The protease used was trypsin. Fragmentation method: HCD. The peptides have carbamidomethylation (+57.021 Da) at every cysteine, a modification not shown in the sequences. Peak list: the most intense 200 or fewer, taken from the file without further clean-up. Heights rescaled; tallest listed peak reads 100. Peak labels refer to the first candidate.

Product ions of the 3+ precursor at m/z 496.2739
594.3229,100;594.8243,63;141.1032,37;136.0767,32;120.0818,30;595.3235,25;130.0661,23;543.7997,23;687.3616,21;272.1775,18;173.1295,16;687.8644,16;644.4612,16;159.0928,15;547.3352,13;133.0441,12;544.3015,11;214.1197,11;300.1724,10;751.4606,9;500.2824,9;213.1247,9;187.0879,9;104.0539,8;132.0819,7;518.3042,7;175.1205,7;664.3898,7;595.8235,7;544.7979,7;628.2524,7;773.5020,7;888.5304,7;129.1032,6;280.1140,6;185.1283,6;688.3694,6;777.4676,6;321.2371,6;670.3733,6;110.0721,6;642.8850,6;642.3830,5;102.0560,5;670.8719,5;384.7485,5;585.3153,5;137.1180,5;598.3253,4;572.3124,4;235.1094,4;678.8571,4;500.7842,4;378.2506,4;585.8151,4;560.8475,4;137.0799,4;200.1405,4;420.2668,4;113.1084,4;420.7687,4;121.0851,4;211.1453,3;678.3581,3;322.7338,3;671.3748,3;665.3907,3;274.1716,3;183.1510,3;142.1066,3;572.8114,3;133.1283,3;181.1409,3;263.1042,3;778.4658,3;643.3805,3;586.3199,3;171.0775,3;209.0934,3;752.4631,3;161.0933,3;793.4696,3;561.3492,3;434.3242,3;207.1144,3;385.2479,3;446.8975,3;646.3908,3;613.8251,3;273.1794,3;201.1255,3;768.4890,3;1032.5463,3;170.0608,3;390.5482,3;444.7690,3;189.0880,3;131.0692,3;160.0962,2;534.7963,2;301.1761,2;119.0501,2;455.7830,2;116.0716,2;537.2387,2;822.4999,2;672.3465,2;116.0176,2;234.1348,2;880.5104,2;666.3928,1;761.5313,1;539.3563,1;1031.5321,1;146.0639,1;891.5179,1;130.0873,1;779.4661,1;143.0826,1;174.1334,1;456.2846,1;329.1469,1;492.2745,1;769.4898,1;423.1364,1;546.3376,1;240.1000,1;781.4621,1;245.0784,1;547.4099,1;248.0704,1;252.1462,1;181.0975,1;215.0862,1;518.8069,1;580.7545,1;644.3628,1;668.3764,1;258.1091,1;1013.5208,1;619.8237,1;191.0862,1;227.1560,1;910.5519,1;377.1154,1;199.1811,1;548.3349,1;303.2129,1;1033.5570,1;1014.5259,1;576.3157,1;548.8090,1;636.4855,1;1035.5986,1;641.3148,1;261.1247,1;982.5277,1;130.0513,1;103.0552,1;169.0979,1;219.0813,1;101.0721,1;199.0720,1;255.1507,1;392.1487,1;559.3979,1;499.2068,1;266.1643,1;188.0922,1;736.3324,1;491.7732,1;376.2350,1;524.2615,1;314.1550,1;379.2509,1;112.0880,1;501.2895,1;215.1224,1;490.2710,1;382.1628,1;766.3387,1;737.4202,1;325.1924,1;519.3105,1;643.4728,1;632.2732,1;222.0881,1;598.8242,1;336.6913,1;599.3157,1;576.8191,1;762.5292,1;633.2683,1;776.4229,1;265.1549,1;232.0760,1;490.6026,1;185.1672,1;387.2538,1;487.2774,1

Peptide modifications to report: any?
No, none.

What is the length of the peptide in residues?
Number of residues: 12.

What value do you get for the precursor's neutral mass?
The neutral mass is 1485.800 Da, from (m/z − 1.00728) × 3.

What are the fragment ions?
175.1205  y1 +R
768.4890  y6
384.7485  y6^2
420.2668  y7^2 +A
500.2824  y8^2 +C
543.7997  y9^2 +S
594.3229  y10^2 +T
687.3616  y11^2 +W
300.1724  b2 +LW
751.4606  y6-NH3
376.2350  y6-NH3^2
822.4999  y7-NH3
982.5277  y8-NH3
491.7732  y8-NH3^2
534.7963  y9-H2O^2
585.3153  y10-H2O^2
678.3581  y11-H2O^2
272.1775  a2
490.2710  prec-H2O^3
112.0880  immonium R-NH3
133.0441  immonium C(cam)
159.0928  immonium W
160.0962  immonium W isotope
273.1794  a2 isotope
301.1761  b2 isotope
385.2479  y6^2 isotope
420.7687  y7^2 isotope
490.6026  prec-H2O^3 isotope
500.7842  y8^2 isotope
501.2895  y8^2 2nd isotope
544.3015  y9^2 isotope
544.7979  y9^2 2nd isotope
585.8151  y10-H2O^2 isotope
586.3199  y10-H2O^2 2nd isotope
594.8243  y10^2 isotope
595.3235  y10^2 2nd isotope
595.8235  y10^2 3rd isotope
678.8571  y11-H2O^2 isotope
687.8644  y11^2 isotope
688.3694  y11^2 2nd isotope
752.4631  y6-NH3 isotope
769.4898  y6 isotope

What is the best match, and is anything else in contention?
LWTSCAPLNIRR
Reliability: 0.99

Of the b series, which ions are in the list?
b2.

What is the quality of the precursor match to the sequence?
By calculation the m/z is 496.2698, which means an error of +8.3 ppm.